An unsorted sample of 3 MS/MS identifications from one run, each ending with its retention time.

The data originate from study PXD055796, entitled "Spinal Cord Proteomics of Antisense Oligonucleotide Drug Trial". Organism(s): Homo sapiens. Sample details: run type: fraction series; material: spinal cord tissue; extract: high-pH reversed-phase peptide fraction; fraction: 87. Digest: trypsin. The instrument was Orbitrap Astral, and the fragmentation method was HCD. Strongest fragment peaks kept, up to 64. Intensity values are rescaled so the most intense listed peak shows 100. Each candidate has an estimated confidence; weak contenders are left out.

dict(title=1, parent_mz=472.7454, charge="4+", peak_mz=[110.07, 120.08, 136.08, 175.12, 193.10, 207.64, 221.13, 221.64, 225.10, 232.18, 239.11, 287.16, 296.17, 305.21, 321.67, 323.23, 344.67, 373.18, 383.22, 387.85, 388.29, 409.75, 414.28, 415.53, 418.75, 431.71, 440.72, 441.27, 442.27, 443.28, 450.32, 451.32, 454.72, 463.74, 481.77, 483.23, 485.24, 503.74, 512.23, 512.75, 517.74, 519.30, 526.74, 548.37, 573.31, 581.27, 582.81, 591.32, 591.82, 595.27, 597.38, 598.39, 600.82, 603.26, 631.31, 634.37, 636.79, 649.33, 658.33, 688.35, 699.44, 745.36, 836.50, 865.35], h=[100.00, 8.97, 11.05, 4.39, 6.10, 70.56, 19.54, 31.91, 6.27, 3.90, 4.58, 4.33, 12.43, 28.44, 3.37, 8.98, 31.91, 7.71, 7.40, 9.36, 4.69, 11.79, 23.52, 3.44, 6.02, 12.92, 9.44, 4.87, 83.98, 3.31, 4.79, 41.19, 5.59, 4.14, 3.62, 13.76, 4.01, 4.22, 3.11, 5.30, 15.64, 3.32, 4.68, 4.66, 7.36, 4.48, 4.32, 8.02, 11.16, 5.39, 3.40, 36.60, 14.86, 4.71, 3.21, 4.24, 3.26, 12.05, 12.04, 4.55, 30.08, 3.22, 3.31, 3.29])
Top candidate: [TMTpro]-HMN[Deamidated]GYGSHTFK[TMTpro]
Estimated confidence: high
Fragment matches:
110.07: H immonium
442.27: b1
451.32: y1
598.39: y2
221.64: b1++
344.67: b3++
699.44: y3
305.21: tag ion
414.28: a1
517.74: b7-H2O++
600.82: y8++
483.23: b6++
649.33: y9-H2O++
658.33: y9++
409.75: y4-H2O++
591.82: y8-H2O++
136.08: Y immonium
120.08: F immonium
373.18: b4++
573.31: b2
225.10: int. SH
418.75: y4++
454.72: b5++
595.27: b8++
526.74: b7++
239.11: int. HT
287.16: b2++
481.77: y6-H2O++
836.50: y4
636.79: b9-H2O++
745.36: b4
RT: 2.0 min

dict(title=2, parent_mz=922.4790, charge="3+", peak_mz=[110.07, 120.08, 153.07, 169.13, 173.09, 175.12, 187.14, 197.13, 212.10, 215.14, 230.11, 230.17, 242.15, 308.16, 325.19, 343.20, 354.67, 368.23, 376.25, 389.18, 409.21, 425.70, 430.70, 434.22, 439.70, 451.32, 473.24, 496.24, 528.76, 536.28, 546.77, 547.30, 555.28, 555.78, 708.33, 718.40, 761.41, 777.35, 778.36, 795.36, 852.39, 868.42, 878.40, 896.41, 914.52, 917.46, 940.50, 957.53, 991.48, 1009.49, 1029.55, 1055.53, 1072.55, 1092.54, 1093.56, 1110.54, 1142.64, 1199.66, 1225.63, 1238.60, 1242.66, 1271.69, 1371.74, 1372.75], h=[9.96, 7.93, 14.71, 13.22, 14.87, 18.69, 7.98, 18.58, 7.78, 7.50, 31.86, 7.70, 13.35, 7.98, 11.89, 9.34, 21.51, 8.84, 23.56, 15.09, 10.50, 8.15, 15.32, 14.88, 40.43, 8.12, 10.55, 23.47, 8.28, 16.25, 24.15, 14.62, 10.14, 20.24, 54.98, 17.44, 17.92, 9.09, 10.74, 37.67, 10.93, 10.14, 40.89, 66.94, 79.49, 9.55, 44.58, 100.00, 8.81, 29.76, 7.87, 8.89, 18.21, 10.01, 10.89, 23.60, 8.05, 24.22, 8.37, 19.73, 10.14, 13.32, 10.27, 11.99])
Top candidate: [TMTpro]-AC[Carbamidomethyl]GDSTLTQITAGLDPVGR[Deamidated]IQMR
Estimated confidence: fairly high
Fragment matches:
957.53: y8
896.41: b6
708.33: b4
940.50: y8-NH3
878.40: b6-H2O
795.36: b5
230.11: int. TQ
1009.49: b7
1110.54: b8
376.25: b1
1238.60: b9
175.12: y1
197.13: int. PV
1072.55: y9
761.41: y6
536.28: b2
434.22: y3
173.09: int. TA
547.30: y4
242.15: int. QI
169.13: int. PV-CO
325.19: int. LTQ-H2O
1242.66: y11
868.42: a6
1092.54: b8-H2O
343.20: int. LTQ
777.35: b5-H2O
1055.53: y9-NH3
991.48: b7-H2O
1225.63: y11-NH3
187.14: int. TL-CO
1029.55: y19++
212.10: int. TQ-H2O
215.14: int. TL
RT: 13.3 min

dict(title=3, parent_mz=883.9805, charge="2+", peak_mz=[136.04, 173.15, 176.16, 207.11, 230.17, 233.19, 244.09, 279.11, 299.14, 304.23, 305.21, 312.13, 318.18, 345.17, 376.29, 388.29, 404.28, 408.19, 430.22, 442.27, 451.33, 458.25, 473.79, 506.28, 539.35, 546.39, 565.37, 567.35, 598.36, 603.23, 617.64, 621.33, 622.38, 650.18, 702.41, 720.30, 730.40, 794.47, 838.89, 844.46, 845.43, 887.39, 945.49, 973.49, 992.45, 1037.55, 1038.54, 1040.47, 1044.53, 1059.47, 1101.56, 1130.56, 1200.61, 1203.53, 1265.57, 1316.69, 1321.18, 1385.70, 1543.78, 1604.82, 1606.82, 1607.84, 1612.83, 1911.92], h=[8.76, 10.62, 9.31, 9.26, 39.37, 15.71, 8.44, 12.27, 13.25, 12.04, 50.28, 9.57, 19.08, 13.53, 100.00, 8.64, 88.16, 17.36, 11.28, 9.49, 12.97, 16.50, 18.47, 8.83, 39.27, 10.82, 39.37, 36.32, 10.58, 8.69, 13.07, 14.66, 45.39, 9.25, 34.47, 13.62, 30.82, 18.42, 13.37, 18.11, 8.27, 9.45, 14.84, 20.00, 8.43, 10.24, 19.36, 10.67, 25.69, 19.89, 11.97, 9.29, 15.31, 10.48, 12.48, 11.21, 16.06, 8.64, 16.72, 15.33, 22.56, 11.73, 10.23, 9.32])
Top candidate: [TMTpro]-VYYNEATGNK[TMTpro]
Estimated confidence: high
Fragment matches:
376.29: a1
404.28: b1
305.21: tag ion
622.38: y3
565.37: y2
539.35: a2
567.35: b2
702.41: a3
730.40: b3
1044.53: b6
973.49: b5
794.47: y5
844.46: b4
1200.61: y8
945.49: a5
451.33: y1
1037.55: y7
244.09: int. NE
RT: 3.6 min